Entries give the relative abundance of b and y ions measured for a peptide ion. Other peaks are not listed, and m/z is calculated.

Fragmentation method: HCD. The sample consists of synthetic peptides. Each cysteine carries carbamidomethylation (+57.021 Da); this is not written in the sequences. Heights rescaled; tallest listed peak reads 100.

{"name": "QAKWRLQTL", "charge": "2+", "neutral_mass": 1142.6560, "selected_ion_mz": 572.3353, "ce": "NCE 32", "peak_list": {"816.473": [100, "y6"],"944.568": [90, "y7"],"233.150": [35, "y2"],"630.393": [33, "y5"],"506.788": [29, "b8²⁺"],"472.787": [24, "y7²⁺"],"392.235": [17, "b6²⁺"],"1015.605": [17, "y8"],"132.102": [15, "y1"],"200.103": [10, "b2"],"911.521": [9, "b7"],"783.462": [7, "b6"],"456.264": [6, "b7²⁺"],"508.306": [6, "y8²⁺"],"670.378": [4, "b5"]}}

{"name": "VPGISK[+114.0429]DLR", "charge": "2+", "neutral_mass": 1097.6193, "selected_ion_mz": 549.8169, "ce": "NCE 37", "peak_list": {"902.505": [100, "y7"],"288.203": [81, "y2"],"500.283": [69, "y8²⁺"],"732.400": [64, "y5"],"999.558": [30, "y8"],"845.484": [21, "y6"],"175.119": [16, "y1"],"645.368": [12, "y4"],"197.128": [7, "b2"],"254.150": [7, "b3"],"403.230": [5, "y3"],"366.704": [3, "y5²⁺"],"451.756": [2, "y7²⁺"],"811.431": [2, "b7"],"423.246": [1, "y6²⁺"]}}

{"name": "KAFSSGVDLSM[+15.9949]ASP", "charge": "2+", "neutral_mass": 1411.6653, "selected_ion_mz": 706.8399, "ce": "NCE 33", "peak_list": {"116.071": [100, "y1"],"203.103": [49, "y2"],"792.389": [39, "b8"],"905.473": [30, "b9"],"677.362": [19, "b7"],"992.505": [19, "b10"],"347.208": [9, "b3"],"521.272": [7, "b5"],"200.139": [6, "b2"],"496.756": [6, "b10²⁺"],"570.274": [6, "b11²⁺"],"1139.540": [6, "b11"],"396.698": [5, "b8²⁺"],"434.240": [5, "b4"],"453.240": [5, "b9²⁺"],"1210.577": [5, "b12"],"1297.609": [5, "b13"],"578.293": [4, "b6"],"274.140": [2, "y3"],"605.792": [2, "b12²⁺"]}}

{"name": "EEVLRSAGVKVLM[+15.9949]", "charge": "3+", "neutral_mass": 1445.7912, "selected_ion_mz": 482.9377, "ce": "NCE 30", "peak_list": {"545.326": [100, "y10²⁺"],"594.860": [83, "y11²⁺"],"488.784": [56, "y9²⁺"],"166.053": [40, "y1"],"662.391": [37, "y6"],"279.137": [30, "y2"],"506.301": [29, "y4"],"259.092": [12, "b2"],"605.369": [8, "y5"],"659.382": [8, "y12²⁺"],"378.206": [6, "y3"],"820.460": [5, "y8"]}}

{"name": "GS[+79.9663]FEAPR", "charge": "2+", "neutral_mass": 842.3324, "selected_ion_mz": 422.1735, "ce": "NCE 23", "peak_list": {"472.251": [100, "y4"],"343.209": [62, "y3"],"272.172": [21, "y2"],"619.320": [12, "y5"],"310.164": [9, "y5²⁺"],"225.027": [4, "b2"],"175.119": [3, "y1"]}}

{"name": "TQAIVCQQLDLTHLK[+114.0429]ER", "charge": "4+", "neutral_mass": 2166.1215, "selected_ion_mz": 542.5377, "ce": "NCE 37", "peak_list": {"301.151": [100, "b3"],"659.383": [84, "y4"],"796.442": [74, "y5"],"230.114": [69, "b2"],"414.235": [59, "b4"],"546.299": [58, "y3"],"897.490": [51, "y6"],"398.725": [48, "y5²⁺"],"563.304": [45, "y8²⁺"],"619.846": [39, "y9²⁺"],"513.303": [31, "b5"],"449.249": [30, "y6²⁺"],"1125.601": [20, "y8"],"175.119": [19, "y1"],"505.791": [17, "y7²⁺"],"304.162": [16, "y2"],"1010.574": [15, "y7"],"827.920": [6, "y12²⁺"],"1238.685": [6, "y9"],"683.875": [5, "y10²⁺"],"673.334": [4, "b6"]}}

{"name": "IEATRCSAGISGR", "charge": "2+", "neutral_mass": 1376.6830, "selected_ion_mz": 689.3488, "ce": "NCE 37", "peak_list": {"568.285": [100, "y11²⁺"],"946.441": [53, "b9"],"243.134": [49, "b2"],"807.378": [49, "y8"],"175.119": [31, "y1"],"647.347": [25, "y7"],"1059.525": [21, "b10"],"560.315": [20, "y6"],"319.172": [14, "y3"],"489.278": [12, "y5"],"1203.579": [7, "b12"],"314.171": [6, "b3"],"473.724": [6, "b9²⁺"],"632.807": [6, "y12²⁺"],"1146.557": [6, "b11"],"482.243": [5, "y9²⁺"],"532.767": [5, "y10²⁺"],"232.140": [4, "y2"]}}

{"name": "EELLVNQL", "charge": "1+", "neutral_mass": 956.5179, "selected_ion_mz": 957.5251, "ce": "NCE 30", "peak_list": {"372.177": [100, "b3"],"485.261": [47, "b4"],"259.092": [45, "b2"],"374.203": [17, "y3"],"260.160": [13, "y2"],"584.329": [13, "b5"],"473.272": [7, "y4"],"826.430": [6, "b7"],"698.372": [5, "b6"]}}

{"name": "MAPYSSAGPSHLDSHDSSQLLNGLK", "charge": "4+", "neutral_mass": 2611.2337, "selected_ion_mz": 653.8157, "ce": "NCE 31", "peak_list": {"717.354": [100, "y21³⁺"],"203.085": [67, "b2"],"1075.527": [67, "y21²⁺"],"649.839": [51, "y12²⁺"],"952.977": [50, "y18²⁺"],"804.059": [45, "y23³⁺"],"544.345": [43, "y5"],"771.708": [40, "y22³⁺"],"959.552": [40, "y9"],"924.466": [38, "y17²⁺"],"635.654": [34, "y18³⁺"],"657.429": [34, "y6"],"688.343": [33, "y20³⁺"],"431.261": [32, "y4"],"1032.011": [31, "y20²⁺"],"1074.579": [31, "y10"],"147.113": [30, "y1"],"988.495": [30, "y19²⁺"],"763.894": [27, "y14²⁺"],"832.424": [25, "y15²⁺"],"872.520": [24, "y8"],"659.333": [23, "y19³⁺"],"317.218": [22, "y3"],"1157.059": [21, "y22²⁺"],"875.940": [16, "y16²⁺"],"785.488": [15, "y7"],"513.561": [14, "b15³⁺"],"707.352": [14, "y13²⁺"],"555.285": [13, "y15³⁺"],"606.323": [12, "y11²⁺"],"616.646": [11, "y17³⁺"],"260.197": [8, "y2"],"827.738": [7, "y24³⁺"],"584.295": [6, "y16³⁺"],"1298.670": [6, "y12"],"1413.697": [6, "y13"],"600.279": [5, "b12²⁺"],"769.838": [5, "b15²⁺"],"300.138": [3, "b3"],"159.113": [2, "y3²⁺"],"216.134": [2, "y4²⁺"]}}

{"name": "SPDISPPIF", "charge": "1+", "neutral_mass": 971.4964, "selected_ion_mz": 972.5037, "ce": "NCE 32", "peak_list": {"473.276": [100, "y4"],"376.223": [13, "y3"],"300.119": [9, "b3"],"185.092": [5, "b2"],"500.235": [5, "b5"],"560.308": [5, "y5"],"413.203": [4, "b4"],"279.170": [2, "y2"],"597.288": [2, "b6"],"807.425": [2, "b8"]}}

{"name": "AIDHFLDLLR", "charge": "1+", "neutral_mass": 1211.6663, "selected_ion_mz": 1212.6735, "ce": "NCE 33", "peak_list": {"913.525": [100, "y7"],"401.287": [52, "y3"],"812.394": [30, "b7"],"584.283": [23, "b5"],"437.214": [19, "b4"],"925.478": [17, "b8"],"175.119": [16, "y1"],"697.367": [11, "b6"],"1038.562": [8, "b9"],"516.314": [7, "y4"],"288.203": [4, "y2"],"776.466": [4, "y6"],"629.398": [3, "y5"],"1028.552": [2, "y8"]}}

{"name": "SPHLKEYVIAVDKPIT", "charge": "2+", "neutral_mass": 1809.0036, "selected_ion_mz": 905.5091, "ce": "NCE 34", "peak_list": {"322.151": [100, "b3"],"330.202": [94, "y3"],"954.504": [71, "b8"],"435.235": [45, "b4"],"855.436": [32, "b7"],"1067.588": [31, "b9"],"458.297": [30, "y4"],"1138.625": [30, "b10"],"1237.694": [23, "b11"],"692.373": [19, "b6"],"573.324": [17, "y5"],"563.330": [14, "b5"],"233.150": [12, "y2"],"185.092": [11, "b2"],"743.430": [11, "y7"],"1352.721": [11, "b12"],"569.816": [10, "b10²⁺"],"789.438": [9, "b14²⁺"],"1488.867": [9, "y13"],"813.467": [8, "y14²⁺"],"534.298": [7, "b9²⁺"],"856.514": [7, "y8"],"1375.783": [7, "y12"]}}

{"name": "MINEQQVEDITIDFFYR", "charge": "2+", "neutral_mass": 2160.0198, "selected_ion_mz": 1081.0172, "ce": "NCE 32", "peak_list": {"961.478": [100, "y7"],"1318.631": [85, "y10"],"632.319": [81, "y4"],"747.346": [70, "y5"],"1417.700": [52, "y11"],"1189.589": [50, "y9"],"359.175": [48, "b3"],"1074.562": [42, "y8"],"488.217": [39, "b4"],"485.251": [36, "y3"],"245.132": [34, "b2"],"860.430": [34, "y6"],"338.182": [26, "y2"],"616.276": [24, "b5"],"175.119": [22, "y1"],"744.334": [22, "b6"],"843.403": [16, "b7"],"1545.758": [16, "y12"],"1529.715": [10, "b13"],"1301.604": [9, "b11"],"972.445": [6, "b8"],"1087.472": [6, "b9"],"1673.817": [2, "y13"]}}